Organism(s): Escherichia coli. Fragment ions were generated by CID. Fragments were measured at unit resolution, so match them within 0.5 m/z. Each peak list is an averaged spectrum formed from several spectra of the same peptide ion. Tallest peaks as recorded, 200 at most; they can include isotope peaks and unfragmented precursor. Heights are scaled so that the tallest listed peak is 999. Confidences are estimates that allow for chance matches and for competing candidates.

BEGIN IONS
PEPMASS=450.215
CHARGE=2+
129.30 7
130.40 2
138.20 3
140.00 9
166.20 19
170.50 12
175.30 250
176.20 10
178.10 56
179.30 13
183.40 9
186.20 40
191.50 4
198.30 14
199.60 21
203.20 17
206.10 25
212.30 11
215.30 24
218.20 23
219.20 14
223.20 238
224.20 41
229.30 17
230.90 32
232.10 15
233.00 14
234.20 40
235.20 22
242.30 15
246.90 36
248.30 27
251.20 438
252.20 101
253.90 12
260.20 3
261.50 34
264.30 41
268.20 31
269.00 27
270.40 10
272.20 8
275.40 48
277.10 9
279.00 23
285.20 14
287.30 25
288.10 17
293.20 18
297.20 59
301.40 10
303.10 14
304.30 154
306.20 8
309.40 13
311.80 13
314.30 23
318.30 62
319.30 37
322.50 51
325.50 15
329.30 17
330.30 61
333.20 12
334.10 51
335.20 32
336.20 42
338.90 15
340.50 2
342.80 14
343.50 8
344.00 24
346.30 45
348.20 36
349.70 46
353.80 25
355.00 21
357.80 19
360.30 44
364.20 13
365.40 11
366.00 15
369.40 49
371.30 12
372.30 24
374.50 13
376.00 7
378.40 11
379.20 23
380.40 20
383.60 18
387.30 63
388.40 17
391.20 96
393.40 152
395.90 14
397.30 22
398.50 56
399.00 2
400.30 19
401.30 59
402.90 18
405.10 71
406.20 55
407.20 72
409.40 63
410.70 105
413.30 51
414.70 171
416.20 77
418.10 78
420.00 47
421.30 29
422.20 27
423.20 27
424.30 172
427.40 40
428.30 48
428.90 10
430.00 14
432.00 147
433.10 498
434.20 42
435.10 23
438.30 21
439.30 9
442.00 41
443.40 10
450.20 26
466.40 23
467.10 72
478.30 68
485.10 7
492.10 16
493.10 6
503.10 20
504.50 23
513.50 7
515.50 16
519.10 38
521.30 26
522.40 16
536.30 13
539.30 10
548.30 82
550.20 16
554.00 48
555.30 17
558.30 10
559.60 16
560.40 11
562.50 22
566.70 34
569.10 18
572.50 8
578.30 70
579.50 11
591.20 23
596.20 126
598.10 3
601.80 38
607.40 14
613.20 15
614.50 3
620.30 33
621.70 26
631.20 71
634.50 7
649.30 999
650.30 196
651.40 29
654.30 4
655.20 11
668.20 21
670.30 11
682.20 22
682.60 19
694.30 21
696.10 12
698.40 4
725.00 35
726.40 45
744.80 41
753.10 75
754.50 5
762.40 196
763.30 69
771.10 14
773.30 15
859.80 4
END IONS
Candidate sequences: {"HLTDEER": 0.99}
Modified residues: none | Molecular formula: C36H58N12O15
Annotation: y1 at 175.30, a2 at 223.20, b2 at 251.20, y2 at 304.30, y3 at 433.10, y3 isotope at 434.20, y4 at 548.30, b5-H2O at 578.30, b5 at 596.20, y5 at 649.30, y5 isotope at 650.30, y6 at 762.40, y6 isotope at 763.30